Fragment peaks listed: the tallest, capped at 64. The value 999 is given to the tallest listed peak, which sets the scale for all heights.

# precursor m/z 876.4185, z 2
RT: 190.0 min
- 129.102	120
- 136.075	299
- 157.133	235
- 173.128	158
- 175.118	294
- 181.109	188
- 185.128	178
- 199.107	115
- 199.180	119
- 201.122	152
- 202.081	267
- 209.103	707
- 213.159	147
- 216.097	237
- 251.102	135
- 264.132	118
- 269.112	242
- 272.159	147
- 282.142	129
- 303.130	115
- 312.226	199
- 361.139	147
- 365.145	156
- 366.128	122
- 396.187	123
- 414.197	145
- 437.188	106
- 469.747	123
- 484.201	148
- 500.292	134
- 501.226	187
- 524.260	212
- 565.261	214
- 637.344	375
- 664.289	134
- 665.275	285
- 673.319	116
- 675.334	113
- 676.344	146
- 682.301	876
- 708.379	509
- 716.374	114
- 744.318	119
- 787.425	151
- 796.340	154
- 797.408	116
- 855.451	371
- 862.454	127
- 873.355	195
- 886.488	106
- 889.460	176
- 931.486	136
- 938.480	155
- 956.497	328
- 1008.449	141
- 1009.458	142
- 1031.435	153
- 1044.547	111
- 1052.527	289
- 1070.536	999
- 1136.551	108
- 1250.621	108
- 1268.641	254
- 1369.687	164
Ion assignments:
* 269.112 = y2 +SY
* 484.201 = y4 +TN
* 682.301 = y6 +PT
* 796.340 = y7 +N
* 209.103 = b2 +HA
* 524.260 = b5 +PAF
* 637.344 = b6 +L
* 708.379 = b7 +A
* 855.451 = b8 +F
* 956.497 = b9 +T
* 1070.536 = b10 +N
* 1268.641 = b12 +PT
* 1369.687 = b13 +T
* 251.102 = y2-H2O
* 365.145 = y3-H2O
* 366.128 = y3-NH3
* 664.289 = y6-H2O
* 665.275 = y6-NH3
* 938.480 = b9-H2O
* 469.747 = b9-H2O 2+
* 1052.527 = b10-H2O
* 1250.621 = b12-H2O
* 676.344 = b13-H2O 2+
* 181.109 = a2
* 157.133 = internal LA-CO
* 185.128 = internal LA
* 199.107 = internal PT
* 202.081 = internal NS
* 216.097 = internal TN
* 303.130 = internal TNS
* 414.197 = internal TNPT
* 501.226 = internal PTTNS
* 136.075 = imm Y
Best match: HAPAFLAFTNPTTNSY
Chance of being right: 99%
Molecular formula: C81H114N20O24
Share of listed intensity explained: 67%
Neutral mass: 1750.822 Da
Cleavage: one end was not made by the enzyme
Residues the ladder does not order: H1-A2, P3-F5, P11-T12, S15-Y16

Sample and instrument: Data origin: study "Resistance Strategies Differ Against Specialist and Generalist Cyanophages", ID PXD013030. Recorded for this sample: organism: Synechococcus; treatment: cyanophage infection. The protease used was trypsin. Run on Q Exactive, fragmented with HCD.